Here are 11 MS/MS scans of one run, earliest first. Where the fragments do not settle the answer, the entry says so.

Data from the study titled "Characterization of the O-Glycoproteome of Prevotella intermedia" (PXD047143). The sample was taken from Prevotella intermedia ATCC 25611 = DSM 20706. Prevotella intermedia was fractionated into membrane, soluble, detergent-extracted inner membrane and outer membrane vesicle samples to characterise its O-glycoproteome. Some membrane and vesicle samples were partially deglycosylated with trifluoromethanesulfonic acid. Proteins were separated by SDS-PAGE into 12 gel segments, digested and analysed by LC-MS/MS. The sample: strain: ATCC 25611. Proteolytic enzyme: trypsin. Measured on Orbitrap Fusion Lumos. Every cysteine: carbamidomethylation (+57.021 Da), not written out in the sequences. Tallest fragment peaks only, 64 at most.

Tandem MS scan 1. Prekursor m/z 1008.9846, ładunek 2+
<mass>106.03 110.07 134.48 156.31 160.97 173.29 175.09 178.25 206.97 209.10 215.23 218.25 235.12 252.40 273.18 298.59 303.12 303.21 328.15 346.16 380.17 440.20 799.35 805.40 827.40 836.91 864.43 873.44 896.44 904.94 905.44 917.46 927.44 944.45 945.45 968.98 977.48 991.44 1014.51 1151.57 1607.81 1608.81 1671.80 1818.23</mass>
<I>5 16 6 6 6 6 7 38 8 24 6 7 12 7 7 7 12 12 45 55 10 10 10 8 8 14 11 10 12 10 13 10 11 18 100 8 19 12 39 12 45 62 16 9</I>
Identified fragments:
* 1608.81 = y14-64 isotope
* 346.16 = b3
* 328.15 = b3-18
* 1607.81 = y14-64
* 1014.51 = y9
* 209.10 = b2
* 110.07 = imm. H
* 1671.80 = y14
* 905.44 = y15^2+ isotope
* 303.21 = y2
* 1151.57 = y10
* 904.94 = y15^2+
* 917.46 = y8
* 827.40 = y14-18^2+
Candidate: AHHPYM[Oxidation]IHPGFHTGDRK
P(correct): 0.90
Other contenders: nothing close
PTMs: oxidation on M6
Backbone bonds with an ion: 6 of 16
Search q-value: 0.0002
Species: Prevotella intermedia
Neutral mass: 2015.955 Da

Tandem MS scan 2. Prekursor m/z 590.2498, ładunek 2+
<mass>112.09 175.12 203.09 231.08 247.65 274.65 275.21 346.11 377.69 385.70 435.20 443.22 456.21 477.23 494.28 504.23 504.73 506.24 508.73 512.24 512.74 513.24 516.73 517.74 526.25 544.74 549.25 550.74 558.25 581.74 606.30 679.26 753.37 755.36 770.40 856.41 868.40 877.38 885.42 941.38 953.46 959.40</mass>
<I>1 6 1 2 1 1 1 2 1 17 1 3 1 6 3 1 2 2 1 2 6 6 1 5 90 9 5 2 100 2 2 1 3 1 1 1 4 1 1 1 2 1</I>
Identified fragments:
* 558.25 = prec-64^2+
* 385.70 = y5^2+
* 175.12 = y1
* 868.40 = y6-17
* 443.22 = y6^2+
* 494.28 = y3
* 753.37 = y5-17
* 606.30 = y4-17
* 581.74 = prec-17^2+
* 231.08 = b2-64
* 346.11 = b3-64
* 770.40 = y5
* 941.38 = b7-64
* 516.73 = y7^2+
* 885.42 = y6
* 112.09 = imm. R-17
Candidate: M[Oxidation]M[Oxidation]DFEYRR
P(correct): 0.90
Other contenders: nothing close
PTMs: oxidation on M1 and oxidation on M2
Backbone bonds with an ion: 5 of 7
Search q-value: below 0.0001
Neutral mass: 1178.485 Da

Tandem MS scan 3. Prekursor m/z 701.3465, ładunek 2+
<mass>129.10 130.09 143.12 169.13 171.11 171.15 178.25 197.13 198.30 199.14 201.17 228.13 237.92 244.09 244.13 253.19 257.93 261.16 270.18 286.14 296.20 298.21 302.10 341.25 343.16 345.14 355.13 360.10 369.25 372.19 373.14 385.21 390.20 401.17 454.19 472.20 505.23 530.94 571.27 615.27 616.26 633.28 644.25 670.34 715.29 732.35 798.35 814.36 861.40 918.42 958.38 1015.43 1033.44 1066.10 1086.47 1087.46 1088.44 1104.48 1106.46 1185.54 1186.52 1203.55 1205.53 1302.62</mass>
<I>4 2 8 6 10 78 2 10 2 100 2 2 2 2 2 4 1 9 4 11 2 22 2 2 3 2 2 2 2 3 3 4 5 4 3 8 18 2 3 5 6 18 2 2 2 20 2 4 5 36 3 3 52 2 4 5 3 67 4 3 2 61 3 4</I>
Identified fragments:
* 199.14 = b2
* 171.15 = a2
* 1104.48 = y10
* 1203.55 = y11
* 1033.44 = y9
* 918.42 = y8
* 298.21 = b3
* 732.35 = y6
* 505.23 = y4
* 633.28 = y5
* 286.14 = int. VAD
* 171.11 = int. VA
* 261.16 = y2
* 143.12 = int. VA-28
* 472.20 = int. EVQD
* 616.26 = y5-17
* 861.40 = y7
* 615.27 = y5-18
* 1087.46 = y10-17
* 390.20 = y3
* 270.18 = int. VVA
* 1086.47 = y10-18
* 385.21 = int. VVAD
* 1302.62 = y12
* 129.10 = y1-18
* 401.17 = int. DGEV
* 372.19 = y3-18
* 373.14 = int. QDE
* 1185.54 = y11-18
* 1015.43 = y9-18
* 343.16 = int. VQD
* 355.13 = int. QDE-18
* 670.34 = b7
* 1186.52 = y11-17
* 341.25 = a4
* 302.10 = int. DGE
* 244.13 = y2-17
* 369.25 = b4
* 130.09 = y1-17
* 244.09 = int. QD
* 228.13 = int. VQ
Candidate: VVVADGEVQDENK
P(correct): 0.99
Other contenders: nothing close
PTMs: none
Backbone bonds with an ion: 11 of 12
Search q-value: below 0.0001
Species: Prevotella intermedia
Neutral mass: 1400.678 Da

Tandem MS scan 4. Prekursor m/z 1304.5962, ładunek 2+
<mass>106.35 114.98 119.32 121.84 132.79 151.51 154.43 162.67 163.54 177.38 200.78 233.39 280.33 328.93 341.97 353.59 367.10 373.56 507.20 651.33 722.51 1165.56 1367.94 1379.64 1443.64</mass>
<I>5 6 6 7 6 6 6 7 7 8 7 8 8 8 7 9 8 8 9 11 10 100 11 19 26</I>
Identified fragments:
* 1165.56 = b10
* 1443.64 = y12
Candidate: FSPDGKYIAWQSMKQDGYESDR
P(correct): 0.60
Other contenders: none of these - 0.40
Neutral mass: 2607.178 Da

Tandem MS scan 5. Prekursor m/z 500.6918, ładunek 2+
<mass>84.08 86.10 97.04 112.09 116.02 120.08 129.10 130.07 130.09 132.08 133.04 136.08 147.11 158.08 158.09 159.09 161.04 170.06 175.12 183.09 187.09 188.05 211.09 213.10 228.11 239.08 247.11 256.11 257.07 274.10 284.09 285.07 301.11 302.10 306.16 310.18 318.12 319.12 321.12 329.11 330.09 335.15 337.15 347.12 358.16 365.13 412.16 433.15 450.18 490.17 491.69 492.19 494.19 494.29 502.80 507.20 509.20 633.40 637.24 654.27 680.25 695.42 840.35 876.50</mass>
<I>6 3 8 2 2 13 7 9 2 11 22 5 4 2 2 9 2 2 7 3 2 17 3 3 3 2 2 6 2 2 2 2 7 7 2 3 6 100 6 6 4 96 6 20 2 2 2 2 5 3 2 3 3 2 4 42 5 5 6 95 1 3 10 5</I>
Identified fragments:
* 319.12 = a2
* 335.15 = y2
* 654.27 = y5
* 507.20 = y4
* 133.04 = a1
* 347.12 = b2
* 120.08 = imm. F
* 840.35 = y6
* 159.09 = imm. W
* 175.12 = y1
* 329.11 = b2-18
* 637.24 = y5-17
* 318.12 = y2-17
* 450.18 = y3
* 490.17 = y4-17
* 494.19 = b3
* 158.09 = y1-17
* 412.16 = y6-17^2+
* 491.69 = prec-18^2+
* 433.15 = y3-17
* 112.09 = imm. R-17
Candidate: CWFGDCR
P(correct): 0.99
Other contenders: nothing close
PTMs: only the fixed ones
Backbone bonds with an ion: 6 of 6
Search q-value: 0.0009
Neutral mass: 999.369 Da

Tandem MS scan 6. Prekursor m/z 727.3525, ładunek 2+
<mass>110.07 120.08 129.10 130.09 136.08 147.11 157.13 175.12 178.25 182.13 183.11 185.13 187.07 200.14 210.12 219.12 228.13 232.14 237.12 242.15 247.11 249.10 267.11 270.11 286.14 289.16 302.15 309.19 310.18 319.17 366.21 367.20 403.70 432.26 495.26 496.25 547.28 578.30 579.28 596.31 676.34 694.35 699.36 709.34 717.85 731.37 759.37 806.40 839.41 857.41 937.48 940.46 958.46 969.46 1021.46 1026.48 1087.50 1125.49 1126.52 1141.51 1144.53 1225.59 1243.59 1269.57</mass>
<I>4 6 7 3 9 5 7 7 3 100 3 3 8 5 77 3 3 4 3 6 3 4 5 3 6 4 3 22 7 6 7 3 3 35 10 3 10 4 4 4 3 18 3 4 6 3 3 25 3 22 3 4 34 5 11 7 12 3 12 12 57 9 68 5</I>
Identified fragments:
* 1243.59 = y11
* 1144.53 = y10
* 432.26 = y4
* 958.46 = y8
* 857.41 = y7
* 694.35 = y6
* 1087.50 = y9
* 1126.52 = y10-18
* 547.28 = y5
* 136.08 = imm. Y
* 1225.59 = y11-18
* 187.07 = int. GE
* 175.12 = y1
* 310.18 = b3
* 319.17 = y3
* 286.14 = int. VGE
* 120.08 = imm. F
* 940.46 = y8-18
* 232.14 = y2
* 579.28 = b6-18
* 302.15 = y3-17
* 367.20 = b4
* 183.11 = a2
* 676.34 = y6-18
* 839.41 = y7-18
Candidate: [Gln->pyro-Glu]-QVVGETYFDLSGR
P(correct): 0.99
Other contenders: nothing close
PTMs: cyclisation to pyroglutamate on the N-terminus
Backbone bonds with an ion: 11 of 12
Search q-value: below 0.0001
Neutral mass: 1452.690 Da

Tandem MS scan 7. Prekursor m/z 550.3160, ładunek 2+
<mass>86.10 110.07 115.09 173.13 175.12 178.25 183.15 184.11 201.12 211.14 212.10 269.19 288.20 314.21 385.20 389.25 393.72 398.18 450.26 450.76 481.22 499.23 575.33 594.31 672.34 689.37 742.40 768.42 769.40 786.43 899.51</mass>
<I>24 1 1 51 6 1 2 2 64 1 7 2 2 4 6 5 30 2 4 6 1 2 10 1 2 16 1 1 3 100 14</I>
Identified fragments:
* 786.43 = y6
* 201.12 = b2
* 173.13 = a2
* 393.72 = y6^2+
* 86.10 = imm. L/I
* 689.37 = y5
* 899.51 = y7
* 575.33 = y4
* 212.10 = int. PN
* 175.12 = y1
* 385.20 = y6-17^2+
* 389.25 = y3
* 314.21 = b3
* 450.26 = y7^2+
* 769.40 = y6-17
* 398.18 = int. PNW
* 672.34 = y5-17
* 288.20 = y2
* 499.23 = int. PNWT
* 183.15 = int. LP-28
* 184.11 = int. PN-28
* 211.14 = int. LP
* 768.42 = y6-18
Candidate: SLLPNWTIR
P(correct): 0.99
Other contenders: nothing close
PTMs: none
Backbone bonds with an ion: 7 of 8
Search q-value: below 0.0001
Neutral mass: 1098.617 Da

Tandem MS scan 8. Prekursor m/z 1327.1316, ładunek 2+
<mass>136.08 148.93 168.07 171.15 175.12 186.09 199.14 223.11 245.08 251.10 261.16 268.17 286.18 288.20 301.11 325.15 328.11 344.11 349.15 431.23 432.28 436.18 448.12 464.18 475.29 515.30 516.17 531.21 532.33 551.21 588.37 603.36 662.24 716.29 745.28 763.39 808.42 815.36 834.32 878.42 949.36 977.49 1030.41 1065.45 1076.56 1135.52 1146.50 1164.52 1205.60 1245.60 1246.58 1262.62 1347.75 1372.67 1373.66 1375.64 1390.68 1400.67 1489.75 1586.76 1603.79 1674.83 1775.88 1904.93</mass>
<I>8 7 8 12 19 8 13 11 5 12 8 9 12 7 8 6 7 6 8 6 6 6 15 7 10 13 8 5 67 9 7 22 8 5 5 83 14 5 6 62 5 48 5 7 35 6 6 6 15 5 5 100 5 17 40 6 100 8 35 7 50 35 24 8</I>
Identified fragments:
* 1390.68 = y12
* 1262.62 = y11
* 763.39 = y6
* 532.33 = y4
* 878.42 = y7
* 1603.79 = y14
* 977.49 = y8
* 1674.83 = y15
* 1076.56 = y9
* 1489.75 = y13
* 603.36 = y5
* 175.12 = y1
* 1372.67 = y12-18
* 1205.60 = y10
* 199.14 = b2
* 515.30 = y4-17
* 251.10 = int. SY
* 171.15 = a2
* 286.18 = b3
* 223.11 = int. SY-28
* 268.17 = b3-18
* 349.15 = int. YGQ
* 1904.93 = y17
* 186.09 = int. GQ
* 136.08 = imm. Y
* 301.11 = int. GQD
* 464.18 = int. YGQD
* 288.20 = y2
* 1586.76 = y14-17
* 431.23 = b4-18
* 436.18 = int. SYGQ
* 1164.52 = b11
* 245.08 = int. DE
Candidate: VVSYGQDETANVQGEVVDCAPFLR
P(correct): 0.99
Other contenders: nothing close
PTMs: only the fixed ones
Backbone bonds with an ion: 17 of 23
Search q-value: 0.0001
Species: Prevotella intermedia
Neutral mass: 2652.249 Da

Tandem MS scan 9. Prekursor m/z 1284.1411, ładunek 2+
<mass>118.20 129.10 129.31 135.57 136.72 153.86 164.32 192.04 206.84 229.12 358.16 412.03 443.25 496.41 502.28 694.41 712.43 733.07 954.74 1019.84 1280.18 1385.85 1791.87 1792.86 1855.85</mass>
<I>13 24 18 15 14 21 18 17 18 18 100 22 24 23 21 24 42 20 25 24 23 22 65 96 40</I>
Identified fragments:
* 358.16 = b3
* 1792.86 = y16-64 isotope
* 1791.87 = y16-64
* 712.43 = b6
* 1855.85 = y16
* 694.41 = b6-18
* 229.12 = b2
Candidate: LDEIKIPIIECAEYM[Oxidation]ETSALGR
P(correct): 0.60
Other contenders: none of these - 0.40
Neutral mass: 2566.268 Da

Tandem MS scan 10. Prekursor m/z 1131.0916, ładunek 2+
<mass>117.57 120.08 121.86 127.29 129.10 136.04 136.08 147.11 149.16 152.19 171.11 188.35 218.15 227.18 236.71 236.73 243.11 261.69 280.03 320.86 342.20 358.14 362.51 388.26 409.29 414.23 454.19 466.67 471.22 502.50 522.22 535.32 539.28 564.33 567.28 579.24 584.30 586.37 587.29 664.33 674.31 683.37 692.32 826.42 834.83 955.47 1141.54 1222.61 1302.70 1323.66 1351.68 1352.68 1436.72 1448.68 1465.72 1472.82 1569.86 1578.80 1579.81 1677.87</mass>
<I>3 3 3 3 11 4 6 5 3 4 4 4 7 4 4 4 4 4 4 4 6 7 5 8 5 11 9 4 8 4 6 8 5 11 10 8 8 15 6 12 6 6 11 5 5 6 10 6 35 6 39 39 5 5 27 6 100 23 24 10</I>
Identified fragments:
* 1352.68 = y10 isotope
* 1351.68 = y10
* 1465.72 = y11
* 1579.81 = y12 isotope
* 1578.80 = y12
* 564.33 = y4
* 1677.87 = y13
* 1141.54 = y8
* 567.28 = b6-17
* 454.19 = b5-17
* 584.30 = b6
* 471.22 = b5
* 358.14 = b4
* 342.20 = int. DLL
* 683.37 = b7
* 955.47 = y7
* 1448.68 = y11-17
* 826.42 = y6
* 243.11 = b3
* 120.08 = imm. F
Candidate: GNADLLVLNPIWEFDFNKR
P(correct): 0.99
Other contenders: nothing close
PTMs: none
Backbone bonds with an ion: 11 of 18
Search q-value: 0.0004
Neutral mass: 2260.169 Da
Probable second peptide in the scan: DYKDGIPGLPLEYVDIVAQR (2+), giving b4 522.22, b5 579.24, y5 586.37, b6 692.32, y11 1302.70, y13 1472.82, y14 1569.86

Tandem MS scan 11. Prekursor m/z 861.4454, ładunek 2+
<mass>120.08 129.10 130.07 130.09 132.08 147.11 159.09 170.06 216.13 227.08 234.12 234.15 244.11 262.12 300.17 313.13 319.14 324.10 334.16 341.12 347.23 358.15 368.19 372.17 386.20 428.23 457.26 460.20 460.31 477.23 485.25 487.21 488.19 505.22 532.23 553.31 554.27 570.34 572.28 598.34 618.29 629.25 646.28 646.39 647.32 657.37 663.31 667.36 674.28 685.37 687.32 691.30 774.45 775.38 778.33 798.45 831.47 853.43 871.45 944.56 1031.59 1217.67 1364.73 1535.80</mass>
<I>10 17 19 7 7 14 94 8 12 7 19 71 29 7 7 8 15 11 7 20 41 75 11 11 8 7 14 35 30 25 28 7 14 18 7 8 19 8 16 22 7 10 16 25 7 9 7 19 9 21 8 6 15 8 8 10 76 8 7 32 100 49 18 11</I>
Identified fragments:
* 1031.59 = y10
* 159.09 = imm. W
* 831.47 = y8
* 358.15 = b3
* 234.15 = y2
* 1217.67 = y11
* 347.23 = y3
* 944.56 = y9
* 460.31 = y4
* 244.11 = b2
* 477.23 = a4
* 646.39 = y5
* 341.12 = b3-17
* 234.12 = int. NF-28
* 505.22 = b4
* 1364.73 = y12
* 129.10 = y1-18
* 319.14 = int. GNF
* 774.45 = y7
* 147.11 = y1
* 488.19 = b4-17
* 216.13 = y2-18
* 372.17 = int. GGAW
* 1535.80 = y14
* 120.08 = imm. F
* 674.28 = b5-17
* 778.33 = b6
* 663.31 = a5
* 334.16 = int. FW
* 428.23 = int. GAWI
* 487.21 = b4-18
* 262.12 = int. NF
* 300.17 = int. WI
* 130.09 = y1-17
* 691.30 = b5
Candidate: WGNFWSLGGAWIISK
P(correct): 0.50
Other contenders: WGNFWSLGGAWLISK - 0.50
Mass alone cannot separate the I and L versions.
Neutral mass: 1720.876 Da